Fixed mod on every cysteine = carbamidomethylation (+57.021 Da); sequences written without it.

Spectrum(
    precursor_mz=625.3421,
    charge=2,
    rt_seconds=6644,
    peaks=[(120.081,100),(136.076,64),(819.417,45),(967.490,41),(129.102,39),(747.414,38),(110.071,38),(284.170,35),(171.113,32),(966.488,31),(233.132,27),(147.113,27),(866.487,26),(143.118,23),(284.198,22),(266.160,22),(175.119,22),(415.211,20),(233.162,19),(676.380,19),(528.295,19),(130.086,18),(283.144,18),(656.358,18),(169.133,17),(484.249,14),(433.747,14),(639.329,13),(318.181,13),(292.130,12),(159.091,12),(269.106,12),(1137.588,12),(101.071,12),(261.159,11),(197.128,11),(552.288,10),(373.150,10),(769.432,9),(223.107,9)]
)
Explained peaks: y1 +K at 147.113, y2 +H at 284.170, y3 +M at 415.211, y4 +L at 528.295, y5 +Q at 656.358, y6 +Y at 819.417, y7 +F at 966.488, b2 +LG at 171.113, b3 +L at 284.198, b9(2+) at 552.288, y1-H2O at 129.102, y1-NH3 at 130.086, y2-H2O at 266.160, y5-NH3 at 639.329, a2 at 143.118, internal LF at 261.159, internal MH at 269.106, internal YQ at 292.130, internal GLF at 318.181, imm. Q at 101.071, imm. H at 110.071, imm. F at 120.081, imm. Y at 136.076
First choice: LGLFYQLMHK
Est. probability: 0.99
Mods: none
Calculated mass: 1248.6689 Da
Precursor mass error: +0.6 ppm
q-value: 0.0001
Protein match: 2-hydroxyacyl-CoA lyase 2 (Ilvbl, Q8BU33)
Protein positions: 36-45
Taxon: Mus musculus
Observed mass: 1248.670 Da
Order taken from the database: L1-G2

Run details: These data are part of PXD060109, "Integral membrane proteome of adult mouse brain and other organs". Taxonomy: Mus musculus. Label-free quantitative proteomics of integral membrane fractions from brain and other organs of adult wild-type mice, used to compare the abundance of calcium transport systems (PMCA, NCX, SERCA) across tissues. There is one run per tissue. Sample details: genotype: wild type; material: intestine; extract: integral membrane fraction (carbonate-extracted); time: adult. The peptides come from proteins digested with trypsin.